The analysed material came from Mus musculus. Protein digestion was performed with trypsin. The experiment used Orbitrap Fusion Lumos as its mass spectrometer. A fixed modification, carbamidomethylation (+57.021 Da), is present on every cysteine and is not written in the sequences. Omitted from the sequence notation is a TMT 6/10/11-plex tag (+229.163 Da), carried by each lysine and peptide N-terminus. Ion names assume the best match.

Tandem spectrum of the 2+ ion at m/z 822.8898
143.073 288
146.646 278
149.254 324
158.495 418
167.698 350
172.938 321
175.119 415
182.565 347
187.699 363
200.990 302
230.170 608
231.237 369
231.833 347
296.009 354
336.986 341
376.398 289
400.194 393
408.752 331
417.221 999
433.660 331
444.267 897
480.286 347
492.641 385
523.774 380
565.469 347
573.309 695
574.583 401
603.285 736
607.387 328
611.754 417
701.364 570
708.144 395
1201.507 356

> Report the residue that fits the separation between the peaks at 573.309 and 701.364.
The separation is 128.055, consistent with glutamine (Q) at residue mass 128.059.

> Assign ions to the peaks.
[(175.119, "y1 +R"), (417.221, "y3 +NQ"), (603.285, "y5 +AD"), (1201.507, "y10"), (444.267, "b2 +VD"), (573.309, "b3 +E"), (701.364, "b4 +Q"), (400.194, "y3-NH3"), (230.170, "tag ion")]

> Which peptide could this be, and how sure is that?
VDEQPEDADNQR - confident

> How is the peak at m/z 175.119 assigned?
mz=175.119; ion=y1; description=the last residue (R), charge 1+

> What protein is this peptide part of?
Voltage-dependent N-type calcium channel subunit alpha-1B (Cacna1b, O55017), residues 1040 to 1051.

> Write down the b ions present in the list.
b2, b3 and b4.

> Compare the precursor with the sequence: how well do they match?
The calculated value is m/z 822.8868, and the resulting error is +3.7 ppm.